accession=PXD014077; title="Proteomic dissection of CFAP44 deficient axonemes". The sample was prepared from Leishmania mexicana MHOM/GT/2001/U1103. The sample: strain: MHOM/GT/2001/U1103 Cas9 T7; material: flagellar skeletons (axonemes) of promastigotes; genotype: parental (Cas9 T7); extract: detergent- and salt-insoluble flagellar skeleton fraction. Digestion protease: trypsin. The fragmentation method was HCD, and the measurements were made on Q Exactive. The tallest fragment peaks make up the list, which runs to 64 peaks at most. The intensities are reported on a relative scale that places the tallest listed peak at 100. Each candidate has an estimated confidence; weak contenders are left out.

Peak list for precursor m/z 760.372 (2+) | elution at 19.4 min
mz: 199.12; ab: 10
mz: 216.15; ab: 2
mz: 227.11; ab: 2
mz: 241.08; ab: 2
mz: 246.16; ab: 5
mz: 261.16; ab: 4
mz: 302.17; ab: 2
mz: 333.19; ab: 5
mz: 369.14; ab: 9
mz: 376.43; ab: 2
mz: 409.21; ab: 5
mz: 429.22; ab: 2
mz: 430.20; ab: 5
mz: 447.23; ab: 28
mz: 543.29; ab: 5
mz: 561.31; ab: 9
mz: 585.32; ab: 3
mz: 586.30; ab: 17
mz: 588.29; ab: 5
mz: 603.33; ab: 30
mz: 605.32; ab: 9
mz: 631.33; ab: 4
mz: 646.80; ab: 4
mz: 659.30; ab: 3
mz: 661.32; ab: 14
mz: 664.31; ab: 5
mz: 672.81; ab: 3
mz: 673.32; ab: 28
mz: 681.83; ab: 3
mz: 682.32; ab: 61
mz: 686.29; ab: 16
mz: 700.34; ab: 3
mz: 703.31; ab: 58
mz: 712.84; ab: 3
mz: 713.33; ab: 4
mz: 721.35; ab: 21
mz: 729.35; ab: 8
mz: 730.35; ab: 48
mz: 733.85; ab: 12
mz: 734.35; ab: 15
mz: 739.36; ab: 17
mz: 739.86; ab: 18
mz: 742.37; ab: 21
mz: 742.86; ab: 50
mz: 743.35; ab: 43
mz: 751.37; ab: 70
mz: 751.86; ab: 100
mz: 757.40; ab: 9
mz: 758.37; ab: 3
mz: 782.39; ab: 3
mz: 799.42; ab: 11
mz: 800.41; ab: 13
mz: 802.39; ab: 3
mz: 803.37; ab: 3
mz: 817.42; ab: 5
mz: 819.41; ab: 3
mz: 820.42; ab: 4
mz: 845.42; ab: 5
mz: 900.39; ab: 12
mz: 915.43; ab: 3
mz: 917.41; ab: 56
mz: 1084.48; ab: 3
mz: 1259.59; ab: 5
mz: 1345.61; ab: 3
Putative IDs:
* RSTGWDVDRNSAR 0.99
Elemental formula: C61H98N24O22; Intensity explained: 60%; Cleavages seen: 9 of 12; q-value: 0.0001; Taxon: Leishmania mexicana; Residues the ladder does not order: S2-W5
Fragment assignments:
  246.16 y2
  333.19 y3
  447.23 y4
  603.33 y5
  817.42 y7
  409.21 y7++
  682.32 y12++
  588.29 b5
  703.31 b6
  802.39 b7
  917.41 b8
  1345.61 b12
  673.32 b12++
  429.22 y4-H2O
  430.20 y4-NH3
  585.32 y5-H2O
  586.30 y5-NH3
  700.34 y6-H2O
  799.42 y7-H2O
  800.41 y7-NH3
  915.43 y8-NH3
  1259.59 y11-NH3
  227.11 b2-NH3
  686.29 b6-NH3
  900.39 b8-NH3
  664.31 b12-H2O++
  216.15 a2
  751.37 parent-H2O++
  751.86 parent-NH3++